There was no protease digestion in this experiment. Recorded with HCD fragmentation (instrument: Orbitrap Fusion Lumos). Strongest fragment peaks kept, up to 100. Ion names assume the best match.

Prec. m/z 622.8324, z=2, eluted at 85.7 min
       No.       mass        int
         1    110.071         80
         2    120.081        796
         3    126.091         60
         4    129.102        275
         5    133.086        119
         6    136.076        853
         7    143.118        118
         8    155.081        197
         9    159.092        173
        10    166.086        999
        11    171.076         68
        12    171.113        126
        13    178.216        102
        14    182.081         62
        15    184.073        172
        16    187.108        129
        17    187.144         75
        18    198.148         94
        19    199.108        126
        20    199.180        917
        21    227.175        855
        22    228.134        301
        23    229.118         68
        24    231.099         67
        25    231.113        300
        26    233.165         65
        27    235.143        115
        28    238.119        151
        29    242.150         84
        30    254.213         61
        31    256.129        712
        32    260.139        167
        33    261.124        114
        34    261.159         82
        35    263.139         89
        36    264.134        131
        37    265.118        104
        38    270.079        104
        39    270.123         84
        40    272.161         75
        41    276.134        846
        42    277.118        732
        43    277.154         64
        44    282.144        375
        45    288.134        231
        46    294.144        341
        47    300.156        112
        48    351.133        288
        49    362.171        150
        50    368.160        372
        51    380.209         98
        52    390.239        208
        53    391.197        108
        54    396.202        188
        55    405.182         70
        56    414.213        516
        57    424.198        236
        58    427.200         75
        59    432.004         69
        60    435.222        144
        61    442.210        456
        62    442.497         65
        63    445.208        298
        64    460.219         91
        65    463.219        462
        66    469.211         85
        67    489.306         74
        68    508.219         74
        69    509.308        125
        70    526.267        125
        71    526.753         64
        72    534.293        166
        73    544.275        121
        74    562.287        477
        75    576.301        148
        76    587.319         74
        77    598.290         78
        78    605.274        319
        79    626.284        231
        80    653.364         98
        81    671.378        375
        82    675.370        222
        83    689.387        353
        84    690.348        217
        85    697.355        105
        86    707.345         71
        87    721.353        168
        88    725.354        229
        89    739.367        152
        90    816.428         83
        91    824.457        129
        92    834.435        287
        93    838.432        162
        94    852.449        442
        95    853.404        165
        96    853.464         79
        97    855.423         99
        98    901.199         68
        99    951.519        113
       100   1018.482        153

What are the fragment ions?
ion	m/z
imm(F)	120.08
imm(Y)	136.08
y1+	166.09
a2+	199.18
b2+	227.18
y2-H2O+	276.13
y2-NH3+	277.12
internal-PTT-H2O	282.14
y2+	294.14
internal-PTT	300.16
internal-YPT	362.17
b3+	390.24
internal-YVQ	391.20
internal-YPTT	463.22
internal-PTTYV	562.29
b6-H2O+	671.38
b6+	689.39
internal-PTTYVQ	690.35
a7+	824.46
b7-H2O+	834.44
b7+	852.45
y7+	855.42
b8+	951.52
y8+	1018.48

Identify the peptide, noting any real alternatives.
IIYPTTYVQF - confident

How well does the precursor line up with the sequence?
+1.1 ppm, based on a calculated m/z of 622.8317.

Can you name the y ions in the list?
y1, y2, y7 and y8.

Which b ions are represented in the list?
b2, b3, b6, b7 and b8.

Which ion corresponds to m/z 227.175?
Peak m/z 227.175 -> b2+: the first 2 residues (II), charge 1+.